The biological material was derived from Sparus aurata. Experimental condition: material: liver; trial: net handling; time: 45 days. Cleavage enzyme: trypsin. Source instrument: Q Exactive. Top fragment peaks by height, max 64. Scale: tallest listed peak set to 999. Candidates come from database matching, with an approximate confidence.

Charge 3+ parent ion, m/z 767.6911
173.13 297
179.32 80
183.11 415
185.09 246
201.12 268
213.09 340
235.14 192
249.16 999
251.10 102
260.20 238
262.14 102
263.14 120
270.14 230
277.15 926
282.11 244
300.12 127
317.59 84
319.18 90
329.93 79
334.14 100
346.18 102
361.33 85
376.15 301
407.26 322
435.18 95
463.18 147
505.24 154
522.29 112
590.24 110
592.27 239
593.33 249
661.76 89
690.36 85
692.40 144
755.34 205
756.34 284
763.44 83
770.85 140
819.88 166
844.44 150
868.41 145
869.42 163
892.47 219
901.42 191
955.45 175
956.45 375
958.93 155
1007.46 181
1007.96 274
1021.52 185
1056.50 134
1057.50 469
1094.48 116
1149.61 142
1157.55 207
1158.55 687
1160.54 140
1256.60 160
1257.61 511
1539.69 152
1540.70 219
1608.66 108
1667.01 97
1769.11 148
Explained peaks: 260.20 -> y2 +LK | 407.26 -> y3 +F | 522.29 -> y4 +D | 593.33 -> y5 +A | 692.40 -> y6 +V | 763.44 -> y7 +A | 892.47 -> y8 +E | 1021.52 -> y9 +E | 1149.61 -> y10 +K | 1539.69 -> y13 +DC[+57.0215]D | 819.88 -> y14++ +V | 901.42 -> y15++ +Y | 958.93 -> y16++ +D | 1007.46 -> y17++ +P | 201.12 -> b2 +LS | 183.11 -> b2-H2O | 270.14 -> b3-H2O | 173.13 -> a2 | 282.11 -> SPD-H2O internal | 300.12 -> SPD internal | 334.14 -> ADF internal | 376.15 -> PDY internal | 463.18 -> SPDY internal | 590.24 -> PDYVD internal | 1007.96 -> y17++ iso1 | 1540.70 -> y13 iso1
Sequences that fit:
1. LSSPDYVDC[+57.0215]DKEEAVADFLK: secure, 99%
Modified residues: carbamidomethylation on C9 | Molecular formula: C100H153N23O37S | Backbone bonds with an ion: 15 of 19 | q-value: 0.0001 | Observed mass: 2300.051 Da
Another precursor seems to contribute: LYVTTSLYSGWDK, 2+, precursor 766.89. Ions: 262.14 -> y2 | 277.15 -> b2 | 505.24 -> y4 | 592.27 -> y5 | 755.34 -> y6 | 868.41 -> y7 | 955.45 -> y8 | 1056.50 -> y9 | 1157.55 -> y10